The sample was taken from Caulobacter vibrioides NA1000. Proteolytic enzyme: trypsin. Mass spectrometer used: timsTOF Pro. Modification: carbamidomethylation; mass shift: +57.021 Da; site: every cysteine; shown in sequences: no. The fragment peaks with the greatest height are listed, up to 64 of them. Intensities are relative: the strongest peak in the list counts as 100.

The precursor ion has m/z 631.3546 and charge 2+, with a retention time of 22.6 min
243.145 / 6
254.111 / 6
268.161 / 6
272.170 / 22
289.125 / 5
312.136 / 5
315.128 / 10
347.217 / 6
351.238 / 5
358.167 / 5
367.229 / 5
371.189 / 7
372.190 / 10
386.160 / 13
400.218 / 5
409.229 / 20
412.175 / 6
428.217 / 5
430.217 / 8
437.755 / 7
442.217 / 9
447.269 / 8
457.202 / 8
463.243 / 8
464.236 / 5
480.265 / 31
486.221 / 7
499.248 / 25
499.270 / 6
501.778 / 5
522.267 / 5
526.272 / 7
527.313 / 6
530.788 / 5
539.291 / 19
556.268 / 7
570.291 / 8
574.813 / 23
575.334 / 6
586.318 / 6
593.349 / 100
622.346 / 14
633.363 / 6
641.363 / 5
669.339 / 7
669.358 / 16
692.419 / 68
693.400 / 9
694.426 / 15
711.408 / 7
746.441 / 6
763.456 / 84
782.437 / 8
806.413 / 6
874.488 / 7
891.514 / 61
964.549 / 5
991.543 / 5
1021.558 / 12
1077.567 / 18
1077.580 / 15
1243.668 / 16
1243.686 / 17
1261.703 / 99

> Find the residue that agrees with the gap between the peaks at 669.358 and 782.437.
The separation is 113.079, consistent with leucine or isoleucine (L/I) at residue mass 113.084.

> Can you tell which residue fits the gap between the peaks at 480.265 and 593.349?
The match is leucine or isoleucine (L/I): gap 113.084, residue mass 113.084.

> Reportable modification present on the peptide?
None to report.

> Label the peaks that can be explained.
y2+ 272.170, y3+ 409.229, y4+ 480.265, y5+ 593.349, y6+ 692.419, y7+ 763.456, y8+ 891.514, y10+ 1077.580, y10++ 539.291, y11++ 574.813, b4+ 371.189, b5+ 499.248, b6+ 570.291, b7+ 669.358, b8+ 782.437, y4-NH3+ 463.243, y8-NH3+ 874.488, y9-H2O++ 501.778, a7+ 641.363, prec-H2O++ 622.346, prec+ 1261.703, int GEQ 315.128

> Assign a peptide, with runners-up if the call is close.
- LAGEQAVLAHPR	99%

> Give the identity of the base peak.
It is y5+ at m/z 593.349: the last 5 residues (LAHPR), charge 1+.

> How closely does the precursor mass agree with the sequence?
Since the calculated m/z is 631.3542, the error works out to +0.6 ppm.